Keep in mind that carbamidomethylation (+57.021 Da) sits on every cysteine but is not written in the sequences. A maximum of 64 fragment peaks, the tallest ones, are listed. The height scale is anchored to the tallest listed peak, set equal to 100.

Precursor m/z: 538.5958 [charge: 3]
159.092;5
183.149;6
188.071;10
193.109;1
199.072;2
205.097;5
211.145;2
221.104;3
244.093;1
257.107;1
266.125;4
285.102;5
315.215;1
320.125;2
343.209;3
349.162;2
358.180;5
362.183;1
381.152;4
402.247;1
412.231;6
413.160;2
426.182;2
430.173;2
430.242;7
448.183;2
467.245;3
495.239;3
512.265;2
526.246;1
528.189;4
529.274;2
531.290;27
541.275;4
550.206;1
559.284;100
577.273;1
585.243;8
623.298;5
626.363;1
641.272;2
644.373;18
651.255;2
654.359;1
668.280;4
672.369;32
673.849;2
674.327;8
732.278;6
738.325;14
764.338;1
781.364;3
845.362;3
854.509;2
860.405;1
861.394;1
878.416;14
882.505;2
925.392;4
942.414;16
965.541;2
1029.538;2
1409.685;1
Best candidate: RSVSELPIM[Oxidation]HQDW
Certainty: almost certain
Modified residues: oxidation on M9
Formula: C70H108N20O22S
Monoisotopic mass: 1612.7668 Da
Mass error: -0.7 ppm
Bonds covered: 10 of 12
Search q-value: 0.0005
Measured neutral mass: 1612.766 Da
Residues whose order the peaks leave open: R1-V3
Interpreted peaks: immonium W (159.092), internal LP-CO (183.149), y1 (205.097), internal LP (211.145), internal QD (244.093), internal M[Oxidation]H-CO (257.107), internal HQ (266.125), internal M[Oxidation]H (285.102), a3 (315.215), y2 (320.125), b3 (343.209), internal PIM[Oxidation] (358.180), internal HQD (381.152), a4 (402.247), b4-H2O (412.231), internal M[Oxidation]HQ (413.160), y3-H2O (430.173), b4 (430.242), y3 (448.183), internal PIM[Oxidation]H (495.239), internal IM[Oxidation]HQ (526.246), internal M[Oxidation]HQD (528.189), a5 (531.290), b5-H2O (541.275), b5 (559.284), y4 (585.243), internal PIM[Oxidation]HQ (623.298), a6 (644.373), b6-H2O (654.359), y5-CH4SO (668.280), b6 (672.369), y5 (732.278), internal PIM[Oxidation]HQD (738.325), y6-CH4SO (781.364), y6 (845.362), a8 (854.509), y7-CH4SO (878.416), b8 (882.505), y7-NH3 (925.392), y7 (942.414), b9-CH4SO (965.541), b9 (1029.538), b12 (1409.685)

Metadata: Derived from Caenorhabditis elegans. Experimental condition: strain: syp-4::ha(ie29); gfp::cosa-1(meIs8); genotype: HA-tagged SYP-4, GFP-tagged COSA-1; material: meiotic nuclei from germline; time: young adult (48 hours after L1); medium: peptone-enriched nematode growth medium with E. coli OP50; treatment: bait: anti-HA antibody (SYP-4::HA); extract: anti-HA immunoprecipitation, in-gel digestion. The proteins had been digested by chymotrypsin.